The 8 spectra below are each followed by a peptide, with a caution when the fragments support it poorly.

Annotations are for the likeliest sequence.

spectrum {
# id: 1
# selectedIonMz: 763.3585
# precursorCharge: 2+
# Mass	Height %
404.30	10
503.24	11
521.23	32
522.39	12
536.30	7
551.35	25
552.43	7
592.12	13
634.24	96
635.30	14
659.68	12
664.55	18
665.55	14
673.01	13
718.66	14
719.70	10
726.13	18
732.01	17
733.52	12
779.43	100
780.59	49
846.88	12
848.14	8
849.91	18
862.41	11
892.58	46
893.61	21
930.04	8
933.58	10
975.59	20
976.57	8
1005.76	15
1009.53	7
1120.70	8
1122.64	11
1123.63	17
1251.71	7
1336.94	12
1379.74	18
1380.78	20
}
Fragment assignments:
mz,ion
404.30,y4
503.24,b4-H2O
521.23,b4
522.39,b4 13C
551.35,y5
552.43,y5 13C
634.24,b5
635.30,b5 13C
664.55,y6
779.43,y7
780.59,y7 13C
862.41,b7
892.58,y8
893.61,y8 13C
975.59,b8
976.57,b8 13C
1005.76,y9
1120.70,y10
1122.64,b9
1251.71,b10
1336.94,y12
1379.74,b12
Putative peptide: [Acetyl]-M[Oxidation]ESDLIDLFEGAK (confidence 0.99)

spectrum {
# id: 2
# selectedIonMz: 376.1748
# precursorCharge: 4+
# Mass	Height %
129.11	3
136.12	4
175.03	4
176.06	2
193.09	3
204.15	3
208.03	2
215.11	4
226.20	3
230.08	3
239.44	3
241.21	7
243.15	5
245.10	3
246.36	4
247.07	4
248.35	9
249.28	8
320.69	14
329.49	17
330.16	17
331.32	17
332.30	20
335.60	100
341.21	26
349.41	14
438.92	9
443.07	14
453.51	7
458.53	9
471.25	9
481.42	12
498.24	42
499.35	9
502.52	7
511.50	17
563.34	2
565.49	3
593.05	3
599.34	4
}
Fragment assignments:
mz,ion
136.12,imm(Y)
226.20,a2
243.15,y2-H2O
335.60,y8³⁺
341.21,b8³⁺
443.07,b7²⁺
481.42,y4
498.24,b4
499.35,b4 13C
511.50,b8²⁺
Putative peptide: RPEDDRDHYGNK (confidence 0.90)

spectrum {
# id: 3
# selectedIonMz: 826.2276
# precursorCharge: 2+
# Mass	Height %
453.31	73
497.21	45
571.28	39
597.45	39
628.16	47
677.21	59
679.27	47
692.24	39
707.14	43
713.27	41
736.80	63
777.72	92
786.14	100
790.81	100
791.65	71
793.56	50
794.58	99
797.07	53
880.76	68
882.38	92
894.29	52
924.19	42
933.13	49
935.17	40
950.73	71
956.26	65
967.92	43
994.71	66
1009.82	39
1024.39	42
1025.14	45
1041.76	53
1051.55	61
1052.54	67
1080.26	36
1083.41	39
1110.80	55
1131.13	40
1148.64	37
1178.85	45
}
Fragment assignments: nothing assigned
Putative peptide: no confident match

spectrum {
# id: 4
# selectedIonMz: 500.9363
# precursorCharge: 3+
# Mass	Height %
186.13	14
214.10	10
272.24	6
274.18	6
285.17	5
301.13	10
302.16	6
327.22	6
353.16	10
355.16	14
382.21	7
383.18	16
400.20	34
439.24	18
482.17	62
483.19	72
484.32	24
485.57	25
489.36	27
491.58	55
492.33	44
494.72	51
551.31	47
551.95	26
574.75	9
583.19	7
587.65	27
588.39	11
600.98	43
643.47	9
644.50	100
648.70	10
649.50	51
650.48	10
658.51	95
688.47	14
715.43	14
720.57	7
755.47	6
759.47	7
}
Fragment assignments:
mz,ion
186.13,b2
301.13,b3
382.21,b4-H2O
383.18,b4-NH3
400.20,b4
482.17,b9²⁺
494.72,y8²⁺
551.31,y9²⁺
600.98,y10²⁺
658.51,y11²⁺
715.43,y12²⁺
Putative peptide: ANDVIPHDTLHLR (confidence 0.90)

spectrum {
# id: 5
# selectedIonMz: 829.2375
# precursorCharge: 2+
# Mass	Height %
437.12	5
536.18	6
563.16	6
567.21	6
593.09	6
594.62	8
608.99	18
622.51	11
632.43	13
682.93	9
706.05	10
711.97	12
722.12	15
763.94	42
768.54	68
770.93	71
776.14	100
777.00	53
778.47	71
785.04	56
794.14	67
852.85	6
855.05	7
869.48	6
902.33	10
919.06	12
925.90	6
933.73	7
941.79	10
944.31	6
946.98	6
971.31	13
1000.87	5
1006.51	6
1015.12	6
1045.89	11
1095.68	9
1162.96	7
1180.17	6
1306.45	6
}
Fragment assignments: nothing assigned
Putative peptide: no peptide assigned

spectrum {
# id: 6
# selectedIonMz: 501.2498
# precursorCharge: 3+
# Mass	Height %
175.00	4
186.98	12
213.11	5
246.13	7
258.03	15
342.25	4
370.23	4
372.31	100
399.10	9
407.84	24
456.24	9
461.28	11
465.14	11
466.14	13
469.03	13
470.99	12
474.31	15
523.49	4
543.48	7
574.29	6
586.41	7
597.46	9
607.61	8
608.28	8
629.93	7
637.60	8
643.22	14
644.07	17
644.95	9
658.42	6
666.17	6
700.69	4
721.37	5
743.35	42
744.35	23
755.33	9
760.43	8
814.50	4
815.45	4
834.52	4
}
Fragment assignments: nothing assigned
Putative peptide: unidentified

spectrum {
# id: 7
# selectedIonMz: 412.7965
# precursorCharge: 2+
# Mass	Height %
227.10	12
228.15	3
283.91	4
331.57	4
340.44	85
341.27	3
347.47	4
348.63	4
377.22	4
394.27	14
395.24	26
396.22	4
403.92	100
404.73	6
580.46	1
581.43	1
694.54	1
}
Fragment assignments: nothing assigned
Putative peptide: not identified

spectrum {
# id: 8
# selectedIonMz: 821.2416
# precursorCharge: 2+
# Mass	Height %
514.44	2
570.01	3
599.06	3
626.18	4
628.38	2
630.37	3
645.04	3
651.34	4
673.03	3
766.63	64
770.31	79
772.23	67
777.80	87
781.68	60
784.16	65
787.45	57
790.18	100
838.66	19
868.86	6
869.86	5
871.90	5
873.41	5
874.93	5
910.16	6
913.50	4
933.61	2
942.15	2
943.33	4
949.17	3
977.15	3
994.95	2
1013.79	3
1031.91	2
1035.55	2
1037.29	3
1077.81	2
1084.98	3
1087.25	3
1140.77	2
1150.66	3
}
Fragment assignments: nothing assigned
Putative peptide: no reliable match

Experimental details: The sample was prepared from Arabidopsis thaliana. The peptides result from digestion with trypsin. Spectra were acquired on LTQ Orbitrap Velos. Low-resolution MS/MS; allow 0.5 m/z on fragment masses.